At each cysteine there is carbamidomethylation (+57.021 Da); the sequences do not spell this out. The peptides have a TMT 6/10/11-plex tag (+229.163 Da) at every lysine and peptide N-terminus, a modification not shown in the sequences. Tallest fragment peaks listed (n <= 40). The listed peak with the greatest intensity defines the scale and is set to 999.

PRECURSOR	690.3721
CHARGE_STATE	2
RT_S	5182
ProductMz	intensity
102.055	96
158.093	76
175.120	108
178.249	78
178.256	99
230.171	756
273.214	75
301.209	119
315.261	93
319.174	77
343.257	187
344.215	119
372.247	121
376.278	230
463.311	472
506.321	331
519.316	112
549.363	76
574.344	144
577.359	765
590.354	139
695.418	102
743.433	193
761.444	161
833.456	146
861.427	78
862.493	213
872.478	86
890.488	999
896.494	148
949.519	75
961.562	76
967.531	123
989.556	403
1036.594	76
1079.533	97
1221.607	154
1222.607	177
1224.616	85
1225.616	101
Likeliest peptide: AAFAWGVESGR
Match confidence: highly likely
Other candidates: nothing close
Mods: only the fixed ones
Explained intensity: 26%
Backbone bonds with an ion: 7 of 10
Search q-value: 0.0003
Protein: UDP-N-acetylmuramoyl-L-alanyl-D-glutamate--2,6-diaminopimelate ligase (murE, B8FT61)
Organism: Desulfitobacterium hafniense
Termini: one end was not made by the enzyme
Peak annotations:
102.06,imm(E)
158.09,y1-NH3
175.12,y1
230.17,intact tag
273.21,a1
301.21,b1
319.17,y3
372.25,b2
519.32,b3
590.35,b4
833.46,b6
861.43,y8
1079.53,y10

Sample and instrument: The sample comes from Desulfitobacterium hafniense DCB-2. Experimental condition: strain: DCB-2; material: cells; extract: OFF-Gel peptide fraction; fraction: 07. Protein digestion was performed with trypsin. These are HCD spectra acquired on Orbitrap Fusion Lumos.